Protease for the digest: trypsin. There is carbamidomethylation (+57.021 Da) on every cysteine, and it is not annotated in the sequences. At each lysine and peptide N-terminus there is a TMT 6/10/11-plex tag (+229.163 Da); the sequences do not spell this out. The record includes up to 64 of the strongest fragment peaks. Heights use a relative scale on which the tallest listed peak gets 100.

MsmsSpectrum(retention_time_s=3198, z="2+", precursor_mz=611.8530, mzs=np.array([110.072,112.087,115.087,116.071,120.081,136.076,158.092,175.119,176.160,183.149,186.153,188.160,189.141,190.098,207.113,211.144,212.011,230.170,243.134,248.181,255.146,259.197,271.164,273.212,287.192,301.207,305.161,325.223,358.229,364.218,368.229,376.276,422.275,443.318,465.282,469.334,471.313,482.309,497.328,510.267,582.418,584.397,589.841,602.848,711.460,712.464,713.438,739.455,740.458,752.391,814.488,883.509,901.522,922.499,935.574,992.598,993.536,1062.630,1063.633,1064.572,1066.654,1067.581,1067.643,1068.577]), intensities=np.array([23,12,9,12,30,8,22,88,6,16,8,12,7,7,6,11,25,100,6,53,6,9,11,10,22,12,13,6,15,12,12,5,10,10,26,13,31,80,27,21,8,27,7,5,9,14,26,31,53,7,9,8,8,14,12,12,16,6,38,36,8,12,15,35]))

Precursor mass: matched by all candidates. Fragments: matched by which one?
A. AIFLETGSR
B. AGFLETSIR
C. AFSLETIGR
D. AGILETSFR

Choose D, AGILETSFR. b and y ions matched: 3 for A, 4 for B, 3 for C and 11 for D.

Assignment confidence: very strong
Peak assignments: 112.087 imm(R-NH3), 120.081 imm(F), 158.092 y1-NH3+, 175.119 y1+, 230.170 intact tag, 273.212 a1+, 301.207 b1+, 305.161 y2-NH3+, 358.229 b2+, 443.318 a3+, 471.313 b3+, 510.267 y4+, 584.397 b4+, 602.848 precursor-H2O++, 713.438 b5+, 752.391 y6+, 814.488 b6+, 883.509 b7-H2O+, 901.522 b7+, 922.499 y8+